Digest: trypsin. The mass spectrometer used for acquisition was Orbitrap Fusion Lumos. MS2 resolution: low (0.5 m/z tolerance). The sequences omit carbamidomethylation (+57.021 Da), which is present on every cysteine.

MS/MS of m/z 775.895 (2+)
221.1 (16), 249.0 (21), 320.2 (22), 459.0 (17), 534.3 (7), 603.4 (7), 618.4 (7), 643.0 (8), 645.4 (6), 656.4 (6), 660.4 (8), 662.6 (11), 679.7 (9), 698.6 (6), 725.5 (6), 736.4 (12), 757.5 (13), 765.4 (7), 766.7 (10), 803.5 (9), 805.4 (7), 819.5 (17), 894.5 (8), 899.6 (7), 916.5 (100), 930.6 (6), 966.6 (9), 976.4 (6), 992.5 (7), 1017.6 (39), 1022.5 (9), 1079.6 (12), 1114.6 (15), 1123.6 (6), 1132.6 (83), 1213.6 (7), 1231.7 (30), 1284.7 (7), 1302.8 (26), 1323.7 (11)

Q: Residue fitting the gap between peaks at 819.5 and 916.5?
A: A residue mass of 97.1, that of proline (P), matches the observed gap of 97.0.

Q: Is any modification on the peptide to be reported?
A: Negative.

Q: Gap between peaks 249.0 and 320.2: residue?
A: Here the gap is 71.2, a match for alanine (A) with its residue mass of 71.0.

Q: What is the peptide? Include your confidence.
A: TFAVDTPPLFASER [high]

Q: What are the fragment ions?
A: 819.5 (y7) | 916.5 (y8) | 459.0 (y8^2) | 1017.6 (y9) | 1132.6 (y10) | 1231.7 (y11) | 1302.8 (y12) | 725.5 (y13^2) | 249.0 (b2) | 320.2 (b3) | 534.3 (b5) | 899.6 (y8-17) | 1114.6 (y10-18) | 1213.6 (y11-18) | 1284.7 (y12-18) | 643.0 (y12-18^2) | 618.4 (b6-17) | 221.1 (a2) | 766.7 (parent-18^2)

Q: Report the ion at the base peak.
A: The peak at m/z 916.5 is assigned to y8, which represents the last 8 residues (PPLFASER), charge 1+.

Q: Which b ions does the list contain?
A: b2, b3 and b5.

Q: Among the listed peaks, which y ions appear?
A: y7, y8, y9, y10, y11, y12 and y13.

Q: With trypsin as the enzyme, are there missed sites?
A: Count: 0.